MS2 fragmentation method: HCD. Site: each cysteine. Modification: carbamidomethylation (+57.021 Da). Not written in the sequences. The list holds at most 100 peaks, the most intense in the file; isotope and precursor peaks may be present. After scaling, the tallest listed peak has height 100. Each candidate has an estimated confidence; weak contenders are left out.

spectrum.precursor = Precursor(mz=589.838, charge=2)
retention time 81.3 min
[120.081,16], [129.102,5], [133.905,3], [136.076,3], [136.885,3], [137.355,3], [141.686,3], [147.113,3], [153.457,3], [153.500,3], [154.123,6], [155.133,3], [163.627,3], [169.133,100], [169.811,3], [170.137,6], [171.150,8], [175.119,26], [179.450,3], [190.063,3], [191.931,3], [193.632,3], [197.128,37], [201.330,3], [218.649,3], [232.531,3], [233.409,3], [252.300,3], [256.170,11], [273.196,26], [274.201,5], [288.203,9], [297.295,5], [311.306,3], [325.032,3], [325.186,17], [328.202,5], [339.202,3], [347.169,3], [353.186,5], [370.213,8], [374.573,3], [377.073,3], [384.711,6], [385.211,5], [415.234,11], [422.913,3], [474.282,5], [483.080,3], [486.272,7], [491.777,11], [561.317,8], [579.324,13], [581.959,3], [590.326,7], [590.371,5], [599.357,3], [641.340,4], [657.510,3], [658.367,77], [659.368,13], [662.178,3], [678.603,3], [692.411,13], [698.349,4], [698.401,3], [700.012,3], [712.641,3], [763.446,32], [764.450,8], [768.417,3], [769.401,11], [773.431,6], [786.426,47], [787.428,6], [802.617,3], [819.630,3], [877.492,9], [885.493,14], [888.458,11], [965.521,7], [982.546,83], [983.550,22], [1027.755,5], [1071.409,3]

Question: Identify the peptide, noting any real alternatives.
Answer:
1. PVPVQPSWLR [99%]

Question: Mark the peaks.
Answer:
y1	175.12
y2	288.20
y3	474.28
y4	561.32
y5	658.37
y6	786.43
y7	885.49
y8	982.55
y8++	491.78
b2	197.13
y5-NH3	641.34
y6-H2O	768.42
y6-NH3	769.40
y6-H2O++	384.71
y8-NH3	965.52
a2	169.13
int(PVQ)	325.19
a2 M+1	170.14
y6-H2O++ M+1	385.21
y5 M+1	659.37
y6 M+1	787.43
y8 M+1	983.55

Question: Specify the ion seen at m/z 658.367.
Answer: m/z: 658.367 | Ion: y5 | Description: the last 5 residues (PSWLR), charge 1+

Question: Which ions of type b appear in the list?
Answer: b2.

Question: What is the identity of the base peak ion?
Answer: It is a2 at m/z 169.133: the first 2 residues (PV), charge 1+, minus CO.